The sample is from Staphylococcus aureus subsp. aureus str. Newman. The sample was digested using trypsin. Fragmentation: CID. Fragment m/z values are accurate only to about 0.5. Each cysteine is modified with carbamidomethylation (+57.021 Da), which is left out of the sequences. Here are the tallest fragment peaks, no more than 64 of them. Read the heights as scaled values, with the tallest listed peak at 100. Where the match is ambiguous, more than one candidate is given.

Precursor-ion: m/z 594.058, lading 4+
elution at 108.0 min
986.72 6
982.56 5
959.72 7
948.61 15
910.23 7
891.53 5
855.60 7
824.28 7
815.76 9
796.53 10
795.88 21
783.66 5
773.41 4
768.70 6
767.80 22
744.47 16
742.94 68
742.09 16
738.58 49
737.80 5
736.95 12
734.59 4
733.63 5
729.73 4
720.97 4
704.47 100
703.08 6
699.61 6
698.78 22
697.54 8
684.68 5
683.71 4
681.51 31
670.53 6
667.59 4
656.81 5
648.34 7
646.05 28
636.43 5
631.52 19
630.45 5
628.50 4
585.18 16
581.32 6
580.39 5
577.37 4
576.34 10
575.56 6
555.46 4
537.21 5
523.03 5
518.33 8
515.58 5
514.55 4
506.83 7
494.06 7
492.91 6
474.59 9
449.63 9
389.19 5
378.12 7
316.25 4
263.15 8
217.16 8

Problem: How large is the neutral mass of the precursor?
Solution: 2372.203 Da, obtained as 4 × (m/z − 1.00728).

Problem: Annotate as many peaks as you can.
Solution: 389.19 is y3 +HPK[Label:13C(6)15N(2)]; 518.33 is y4 +E; 631.52 is y5 +I; 316.25 is y5^2+; 744.47 is y6 +L; 891.53 is y7 +F; 948.61 is y8 +G; 646.05 is y11^2+ +DNI; 681.51 is y12^2+ +A; 738.58 is y13^2+ +N; 795.88 is y14^2+ +D; 959.72 is y17^2+ +VDI; 742.94 is y20^3+ +DGK[Label:13C(6)15N(2)]; 263.15 is b2 +FD; 555.46 is b5 +GK[Label:13C(6)15N(2)]V; 506.83 is b9^2+; 656.81 is b12^2+ +ADN; 742.09 is b14^2+ +IG; 815.76 is b15^2+ +F; 704.47 is y19^3+ or b13-H2O^2+

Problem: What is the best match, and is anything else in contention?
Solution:
  FDGK[Label:13C(6)15N(2)]VDIDNADNIGFLIEHPK[Label:13C(6)15N(2)] (very strong)